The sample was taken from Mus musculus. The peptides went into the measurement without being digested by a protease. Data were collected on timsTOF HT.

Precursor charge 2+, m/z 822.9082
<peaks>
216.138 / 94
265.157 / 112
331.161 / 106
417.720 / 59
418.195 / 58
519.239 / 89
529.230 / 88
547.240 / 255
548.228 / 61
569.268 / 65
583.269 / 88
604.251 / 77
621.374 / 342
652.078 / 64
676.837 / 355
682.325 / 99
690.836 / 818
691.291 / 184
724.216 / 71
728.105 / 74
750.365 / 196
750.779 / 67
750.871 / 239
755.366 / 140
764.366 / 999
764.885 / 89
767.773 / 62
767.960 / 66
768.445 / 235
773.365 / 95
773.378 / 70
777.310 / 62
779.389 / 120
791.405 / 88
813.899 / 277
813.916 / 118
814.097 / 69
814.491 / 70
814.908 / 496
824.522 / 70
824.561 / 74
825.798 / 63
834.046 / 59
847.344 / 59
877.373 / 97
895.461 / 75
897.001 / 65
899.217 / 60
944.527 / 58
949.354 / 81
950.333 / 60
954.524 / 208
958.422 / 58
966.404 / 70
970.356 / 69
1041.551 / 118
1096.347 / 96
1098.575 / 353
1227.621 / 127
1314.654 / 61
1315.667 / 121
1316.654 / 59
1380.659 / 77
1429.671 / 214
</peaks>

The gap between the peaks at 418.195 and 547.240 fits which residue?
gap=129.045; residue=glutamate (E); residue mass=129.043

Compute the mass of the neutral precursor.
In daltons, 1643.802, from (m/z − 1.00728) × 2.

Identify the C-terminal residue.
Valine, V.

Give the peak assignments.
216.138 b2, 265.157 y2, 331.161 b3, 418.195 b4, 519.239 a5, 529.230 b5-H2O, 547.240 b5, 604.251 b6, 621.374 y5, 682.325 b12-NH3 2+, 690.836 b12 2+, 691.291 b7, 755.366 b13-H2O 2+, 764.366 b13 2+, 768.445 y6, 779.389 y13 2+, 813.899 p-H2O 2+, 877.373 b8, 954.524 y7, 1041.551 y8, 1098.575 y9, 1227.621 y10, 1314.654 y11, 1380.659 b12, 1429.671 y12

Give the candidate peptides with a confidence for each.
SKDSEGSWFRSLFV (0.99)

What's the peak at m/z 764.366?
You are looking at b13 2+ at m/z 764.366, which corresponds to the first 13 residues (SKDSEGSWFRSLF), charge 2+.

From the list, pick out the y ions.
y2, y5, y6, y7, y8, y9, y10, y11, y12 and y13.

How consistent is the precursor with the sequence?
Since the calculated m/z is 822.9045, the error works out to +4.5 ppm.